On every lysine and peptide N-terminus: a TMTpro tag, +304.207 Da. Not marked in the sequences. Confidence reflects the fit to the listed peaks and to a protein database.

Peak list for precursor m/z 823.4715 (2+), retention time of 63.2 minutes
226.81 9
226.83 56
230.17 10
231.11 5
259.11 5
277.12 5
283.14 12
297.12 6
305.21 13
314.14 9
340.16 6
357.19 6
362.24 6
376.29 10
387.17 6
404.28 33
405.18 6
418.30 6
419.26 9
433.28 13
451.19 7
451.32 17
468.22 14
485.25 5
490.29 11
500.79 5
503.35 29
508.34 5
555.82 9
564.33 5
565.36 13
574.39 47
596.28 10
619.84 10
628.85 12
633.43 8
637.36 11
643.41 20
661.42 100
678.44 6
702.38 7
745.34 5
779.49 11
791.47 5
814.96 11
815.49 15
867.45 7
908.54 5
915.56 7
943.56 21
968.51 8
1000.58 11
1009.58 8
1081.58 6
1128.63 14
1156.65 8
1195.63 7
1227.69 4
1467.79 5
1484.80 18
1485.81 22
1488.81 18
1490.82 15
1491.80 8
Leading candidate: NAFTETLNK (confidence 99%)
Mods: only the fixed ones
Theoretical neutral mass: 1644.9332 Da
Mass error: -2.9 ppm
Intensity explained: 31%
Backbone bonds with an ion: 8 of 8
From protein: YgiD protein (ygiD, Q6MP60)
Organism: Bdellovibrio bacteriovorus
Assignments: 661.42 -> y3-NH3, 451.32 -> y1, 305.21 -> tag ion, 565.36 -> y2, 814.96 -> parent-NH3++, 637.36 -> b3, 490.29 -> b2, 779.49 -> y4, 419.26 -> b1, 1009.58 -> y6, 1156.65 -> y7, 968.51 -> b6, 867.45 -> b5, 1195.63 -> b8, 678.44 -> y3, 1081.58 -> b7, 908.54 -> y5, 1227.69 -> y8

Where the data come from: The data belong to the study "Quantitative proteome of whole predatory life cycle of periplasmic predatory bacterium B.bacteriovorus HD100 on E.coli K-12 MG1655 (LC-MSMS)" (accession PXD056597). The biological material was derived from Bdellovibrio bacteriovorus HD100. Sample details: strain: HD100 and K-12 MG1655; material: cell pellet; genotype: wild type; medium: Ca/HEPES buffer. Protease for the digest: trypsin. Instrument = Orbitrap Fusion Lumos.